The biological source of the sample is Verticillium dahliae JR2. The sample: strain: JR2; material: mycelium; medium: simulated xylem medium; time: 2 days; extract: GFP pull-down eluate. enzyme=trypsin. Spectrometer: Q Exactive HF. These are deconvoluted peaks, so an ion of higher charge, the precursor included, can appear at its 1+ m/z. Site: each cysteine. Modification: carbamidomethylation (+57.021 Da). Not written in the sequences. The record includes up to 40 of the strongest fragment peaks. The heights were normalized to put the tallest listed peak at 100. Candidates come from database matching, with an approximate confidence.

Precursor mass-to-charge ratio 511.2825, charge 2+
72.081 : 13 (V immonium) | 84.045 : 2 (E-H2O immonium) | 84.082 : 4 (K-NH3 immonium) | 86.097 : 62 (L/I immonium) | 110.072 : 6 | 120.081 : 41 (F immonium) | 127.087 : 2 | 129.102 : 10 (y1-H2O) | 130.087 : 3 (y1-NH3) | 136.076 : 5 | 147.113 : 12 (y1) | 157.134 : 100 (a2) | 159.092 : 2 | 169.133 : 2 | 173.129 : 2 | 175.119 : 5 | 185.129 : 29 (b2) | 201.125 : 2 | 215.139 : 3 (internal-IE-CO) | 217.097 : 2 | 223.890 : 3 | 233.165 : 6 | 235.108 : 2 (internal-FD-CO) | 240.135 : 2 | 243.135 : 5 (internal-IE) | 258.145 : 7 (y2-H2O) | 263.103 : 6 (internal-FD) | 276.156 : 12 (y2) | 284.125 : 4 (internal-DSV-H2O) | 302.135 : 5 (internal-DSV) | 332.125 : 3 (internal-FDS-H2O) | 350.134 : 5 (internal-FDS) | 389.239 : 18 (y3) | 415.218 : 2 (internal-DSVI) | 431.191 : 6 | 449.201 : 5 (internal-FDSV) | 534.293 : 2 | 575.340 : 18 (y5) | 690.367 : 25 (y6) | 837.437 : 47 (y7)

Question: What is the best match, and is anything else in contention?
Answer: ALFDSVIEK 99%